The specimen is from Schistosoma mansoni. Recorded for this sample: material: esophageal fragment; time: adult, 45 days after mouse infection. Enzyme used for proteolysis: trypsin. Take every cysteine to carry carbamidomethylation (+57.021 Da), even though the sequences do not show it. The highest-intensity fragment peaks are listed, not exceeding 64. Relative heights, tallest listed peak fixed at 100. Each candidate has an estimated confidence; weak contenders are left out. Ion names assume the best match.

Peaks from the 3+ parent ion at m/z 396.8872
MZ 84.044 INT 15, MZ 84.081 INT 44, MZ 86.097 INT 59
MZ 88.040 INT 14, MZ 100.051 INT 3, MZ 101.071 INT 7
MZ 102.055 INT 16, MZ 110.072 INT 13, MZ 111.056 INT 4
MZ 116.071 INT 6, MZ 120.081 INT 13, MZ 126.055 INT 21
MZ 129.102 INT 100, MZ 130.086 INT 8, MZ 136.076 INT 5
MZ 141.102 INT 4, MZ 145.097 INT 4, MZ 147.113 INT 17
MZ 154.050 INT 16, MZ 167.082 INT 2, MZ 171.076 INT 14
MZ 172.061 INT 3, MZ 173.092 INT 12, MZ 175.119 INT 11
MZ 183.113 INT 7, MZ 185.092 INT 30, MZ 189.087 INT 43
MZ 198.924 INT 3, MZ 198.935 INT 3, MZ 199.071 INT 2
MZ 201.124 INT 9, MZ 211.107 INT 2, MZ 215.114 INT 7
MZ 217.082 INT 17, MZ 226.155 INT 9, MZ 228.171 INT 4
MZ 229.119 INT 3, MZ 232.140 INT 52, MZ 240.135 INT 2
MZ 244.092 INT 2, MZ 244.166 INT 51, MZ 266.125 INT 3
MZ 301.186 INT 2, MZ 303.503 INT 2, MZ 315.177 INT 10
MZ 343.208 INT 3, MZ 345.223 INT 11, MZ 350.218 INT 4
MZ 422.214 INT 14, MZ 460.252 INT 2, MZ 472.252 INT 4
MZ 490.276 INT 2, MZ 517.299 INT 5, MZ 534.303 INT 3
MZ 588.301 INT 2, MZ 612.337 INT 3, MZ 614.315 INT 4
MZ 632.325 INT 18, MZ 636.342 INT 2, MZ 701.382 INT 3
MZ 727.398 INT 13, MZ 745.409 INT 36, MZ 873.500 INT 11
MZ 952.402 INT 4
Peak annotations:
m/z 147.113: y(1) +K
m/z 244.166: y(2) +P
m/z 517.299: y(5) +TAT
m/z 632.325: y(6) +D
m/z 745.409: y(7) +L
m/z 873.500: y(8) +K
m/z 217.082: b(2) +SE
m/z 129.102: y(1)-H2O
m/z 130.086: y(1)-NH3
m/z 226.155: y(2)-H2O
m/z 614.315: y(6)-H2O
m/z 727.398: y(7)-H2O
m/z 199.071: b(2)-H2O
m/z 189.087: a(2)
m/z 84.044: immonium E-H2O
m/z 84.081: immonium K-NH3
m/z 86.097: immonium L/I
m/z 88.040: immonium D
m/z 102.055: immonium E
Candidate peptides:
- SEVKLDTATPK: firm
Backbone bonds with an ion: 7 of 10 | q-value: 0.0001 | Residues whose order the peaks leave open: S1-E2, T7-T9